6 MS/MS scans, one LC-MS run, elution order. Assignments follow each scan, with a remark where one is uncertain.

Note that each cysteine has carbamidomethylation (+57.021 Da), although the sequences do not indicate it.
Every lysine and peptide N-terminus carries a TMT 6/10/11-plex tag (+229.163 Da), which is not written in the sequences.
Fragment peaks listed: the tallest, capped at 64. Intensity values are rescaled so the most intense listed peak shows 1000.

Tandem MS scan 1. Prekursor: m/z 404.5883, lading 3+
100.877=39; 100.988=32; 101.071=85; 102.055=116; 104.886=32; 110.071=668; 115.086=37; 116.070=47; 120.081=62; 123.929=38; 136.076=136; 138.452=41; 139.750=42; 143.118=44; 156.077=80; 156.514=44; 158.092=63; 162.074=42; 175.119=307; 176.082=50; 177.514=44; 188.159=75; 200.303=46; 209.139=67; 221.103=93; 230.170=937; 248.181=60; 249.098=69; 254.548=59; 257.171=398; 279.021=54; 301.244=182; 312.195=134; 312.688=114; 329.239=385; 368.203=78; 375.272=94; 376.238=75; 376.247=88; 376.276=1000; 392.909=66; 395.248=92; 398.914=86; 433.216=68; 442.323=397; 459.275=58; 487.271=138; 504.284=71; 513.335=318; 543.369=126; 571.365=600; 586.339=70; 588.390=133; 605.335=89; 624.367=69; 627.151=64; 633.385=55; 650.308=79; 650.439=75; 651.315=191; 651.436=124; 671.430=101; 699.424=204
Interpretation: VSPSVHK
Conf.: 65%
Identified fragments: 110.071 Imm-H; 230.170 cleaved tag; 257.171 y2 2+; 301.244 a1; 329.239 b1; 376.276 y1; 398.914 precursor-NH3 3+; 513.335 y2; 671.430 a5; 699.424 b5

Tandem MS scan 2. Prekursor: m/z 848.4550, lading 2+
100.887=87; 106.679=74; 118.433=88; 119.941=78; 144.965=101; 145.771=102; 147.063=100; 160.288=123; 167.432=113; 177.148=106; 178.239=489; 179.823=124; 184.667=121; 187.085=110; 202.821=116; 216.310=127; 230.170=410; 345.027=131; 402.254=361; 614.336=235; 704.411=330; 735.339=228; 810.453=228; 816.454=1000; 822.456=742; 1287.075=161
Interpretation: TAPDM[+15.9949]IPGEYK
Conf.: 90%
Identified fragments: 230.170 cleaved tag; 402.254 b2; 614.336 b4; 810.453 b6-CH4SO; 816.454 precursor-CH4SO 2+; 822.456 y5

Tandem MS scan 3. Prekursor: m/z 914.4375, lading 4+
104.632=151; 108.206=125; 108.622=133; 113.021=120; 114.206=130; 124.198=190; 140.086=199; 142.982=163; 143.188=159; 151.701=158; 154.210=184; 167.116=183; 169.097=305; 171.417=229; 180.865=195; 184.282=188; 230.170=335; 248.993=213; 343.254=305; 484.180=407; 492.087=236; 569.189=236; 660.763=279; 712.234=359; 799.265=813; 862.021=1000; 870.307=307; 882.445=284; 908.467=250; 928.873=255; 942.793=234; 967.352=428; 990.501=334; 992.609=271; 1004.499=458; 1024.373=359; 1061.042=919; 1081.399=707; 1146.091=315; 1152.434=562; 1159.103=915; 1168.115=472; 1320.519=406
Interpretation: LQLGTSQEGQGPTASHGELLTPAAGGPASGCCCR
Conf.: 90%
From protein: Protein kinase domain-containing protein (CAMK1, A0ABI7WXP2)
Identified fragments: 169.097 int PA; 230.170 cleaved tag; 343.254 b1; 484.180 y8 2+; 660.763 y13 2+; 712.234 y5; 799.265 y6; 870.307 y7; 967.352 y8; 1004.499 b18 2+; 1024.373 y9; 1061.042 b19 2+; 1081.399 y10; 1152.434 y11; 1159.103 b21-H2O 2+; 1168.115 b21 2+; 1320.519 y13

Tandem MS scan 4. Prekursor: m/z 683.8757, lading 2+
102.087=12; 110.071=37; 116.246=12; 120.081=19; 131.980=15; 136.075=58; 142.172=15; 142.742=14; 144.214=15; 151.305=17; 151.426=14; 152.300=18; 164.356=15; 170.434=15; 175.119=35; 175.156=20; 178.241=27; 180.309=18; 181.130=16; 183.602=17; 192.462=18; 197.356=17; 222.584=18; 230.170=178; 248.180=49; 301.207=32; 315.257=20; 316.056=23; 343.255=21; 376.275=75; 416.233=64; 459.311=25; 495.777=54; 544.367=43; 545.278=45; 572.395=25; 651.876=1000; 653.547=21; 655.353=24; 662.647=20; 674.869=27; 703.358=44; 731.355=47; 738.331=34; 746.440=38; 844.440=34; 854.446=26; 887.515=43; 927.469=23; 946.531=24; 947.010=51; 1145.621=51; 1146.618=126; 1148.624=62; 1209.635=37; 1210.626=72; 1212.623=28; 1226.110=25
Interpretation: ADEWLM[+15.9949]K
Conf.: 90%
Identified fragments: 230.170 cleaved tag; 301.207 b1; 376.275 y1; 416.233 b2; 459.311 y2-CH4SO; 545.278 b3; 572.395 y3-CH4SO; 651.876 precursor-CH4SO 2+; 674.869 precursor-H2O 2+; 703.358 a4; 731.355 b4; 844.440 b5; 887.515 y5-CH4SO

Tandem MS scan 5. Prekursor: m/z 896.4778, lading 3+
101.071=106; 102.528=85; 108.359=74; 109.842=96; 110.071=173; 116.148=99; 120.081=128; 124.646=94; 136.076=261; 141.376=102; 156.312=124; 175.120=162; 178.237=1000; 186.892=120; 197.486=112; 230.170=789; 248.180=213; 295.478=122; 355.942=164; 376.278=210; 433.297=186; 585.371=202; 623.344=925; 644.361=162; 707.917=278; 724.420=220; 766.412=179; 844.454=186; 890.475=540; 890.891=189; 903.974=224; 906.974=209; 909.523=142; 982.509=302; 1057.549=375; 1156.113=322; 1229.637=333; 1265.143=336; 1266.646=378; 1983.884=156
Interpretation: FGVQVDRVDQSAVGFEYQGK
Conf.: 90%
From protein: SH3 domain-containing protein (CTTN, A0ABI8AHJ4)
Identified fragments: 101.071 Imm-Q; 120.081 Imm-F; 136.076 Imm-Y; 230.170 cleaved tag; 376.278 y1; 433.297 y2; 623.344 b9 2+; 644.361 b4-NH3; 724.420 y4; 766.412 b12 2+; 844.454 b14 2+; 890.475 precursor-H2O 3+; 906.974 y14 2+; 982.509 b16 2+; 1057.549 y7; 1156.113 y19 2+

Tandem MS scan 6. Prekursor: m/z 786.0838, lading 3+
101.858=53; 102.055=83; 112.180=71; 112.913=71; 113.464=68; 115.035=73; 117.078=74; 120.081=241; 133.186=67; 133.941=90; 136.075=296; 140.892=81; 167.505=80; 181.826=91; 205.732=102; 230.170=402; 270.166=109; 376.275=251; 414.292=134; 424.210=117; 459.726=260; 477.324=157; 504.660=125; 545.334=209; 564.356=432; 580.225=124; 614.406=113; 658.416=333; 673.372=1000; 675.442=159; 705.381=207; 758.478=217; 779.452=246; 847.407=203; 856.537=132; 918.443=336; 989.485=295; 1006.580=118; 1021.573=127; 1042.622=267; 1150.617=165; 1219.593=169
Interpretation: EDMLEAAFTLAEEISTK
Conf.: 90%
From protein: Enoyl-CoA hydratase 1 (ECH1, A0ABI8AAK7)
Identified fragments: 102.055 Imm-E; 120.081 Imm-F; 230.170 cleaved tag; 376.275 y1; 477.324 y2; 564.356 y3; 847.407 b5; 918.443 b6; 989.485 b7; 1219.593 b9-H2O

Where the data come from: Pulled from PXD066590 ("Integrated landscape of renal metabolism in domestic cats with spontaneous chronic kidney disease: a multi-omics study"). The sample was obtained from Felis catus. Recorded for this sample: material: kidney medulla. Proteins were cut into peptides with trypsin. Instrument = Orbitrap Fusion Lumos.